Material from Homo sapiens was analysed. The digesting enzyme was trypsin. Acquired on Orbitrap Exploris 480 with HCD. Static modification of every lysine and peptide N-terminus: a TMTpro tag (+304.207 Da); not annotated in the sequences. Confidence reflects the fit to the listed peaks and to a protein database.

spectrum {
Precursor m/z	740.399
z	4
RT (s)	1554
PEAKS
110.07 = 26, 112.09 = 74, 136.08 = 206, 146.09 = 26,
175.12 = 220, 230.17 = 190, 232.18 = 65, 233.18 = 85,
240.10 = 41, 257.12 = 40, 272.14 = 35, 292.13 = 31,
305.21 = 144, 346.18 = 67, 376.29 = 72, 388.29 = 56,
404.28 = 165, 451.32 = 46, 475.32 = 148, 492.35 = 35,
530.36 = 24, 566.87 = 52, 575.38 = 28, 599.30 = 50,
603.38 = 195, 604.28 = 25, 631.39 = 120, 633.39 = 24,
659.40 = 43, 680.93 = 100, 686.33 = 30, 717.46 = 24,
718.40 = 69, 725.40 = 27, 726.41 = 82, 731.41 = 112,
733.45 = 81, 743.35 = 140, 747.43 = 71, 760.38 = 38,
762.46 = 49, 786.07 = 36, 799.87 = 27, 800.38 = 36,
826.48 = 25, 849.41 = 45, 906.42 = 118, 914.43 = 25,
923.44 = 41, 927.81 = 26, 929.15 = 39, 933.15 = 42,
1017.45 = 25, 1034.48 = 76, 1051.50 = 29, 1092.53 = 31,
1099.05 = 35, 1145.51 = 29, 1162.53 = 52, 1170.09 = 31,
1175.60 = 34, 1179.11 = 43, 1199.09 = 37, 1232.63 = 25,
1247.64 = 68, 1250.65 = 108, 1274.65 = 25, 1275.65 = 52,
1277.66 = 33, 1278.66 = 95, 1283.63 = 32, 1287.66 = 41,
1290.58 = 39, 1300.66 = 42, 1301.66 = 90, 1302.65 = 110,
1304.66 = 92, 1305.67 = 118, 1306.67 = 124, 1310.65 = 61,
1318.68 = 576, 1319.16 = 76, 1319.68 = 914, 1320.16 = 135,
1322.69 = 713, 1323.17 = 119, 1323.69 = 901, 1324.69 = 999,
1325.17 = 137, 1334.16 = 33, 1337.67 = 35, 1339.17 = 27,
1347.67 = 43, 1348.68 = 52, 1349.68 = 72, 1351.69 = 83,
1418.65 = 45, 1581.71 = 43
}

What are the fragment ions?
175.12 [y(1)] | 346.18 [y(3)] | 760.38 [y(8)] | 923.44 [y(9)] | 1051.50 [y(10)] | 799.87 [y(14)^2] | 849.41 [y(15)^2] | 786.07 [y(18)^3] | 404.28 [b(1)] | 475.32 [b(2)] | 603.38 [b(3)] | 566.87 [b(5)^2] | 631.39 [b(6)^2] | 680.93 [b(7)^2] | 762.46 [b(8)^2] | 826.48 [b(9)^2] | 272.14 [y(2)-NH3] | 599.30 [y(6)-NH3] | 686.33 [y(7)-NH3] | 743.35 [y(8)-NH3] | 906.42 [y(9)-NH3] | 1034.48 [y(10)-NH3] | 1162.53 [y(11)-NH3] | 1290.58 [y(12)-NH3] | 1418.65 [y(13)-NH3] | 1581.71 [y(14)-NH3] | 1170.09 [y(18)-NH3^2] | 376.29 [a(1)] | 575.38 [a(3)] | 659.40 [int PKE] | 112.09 [immonium R-NH3] | 136.08 [immonium Y] | 305.21 [whole tag] | 800.38 [y(14)^2 iso1]

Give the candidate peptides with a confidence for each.
VAQPKEVYQQQQYGSGGRGNR (99%)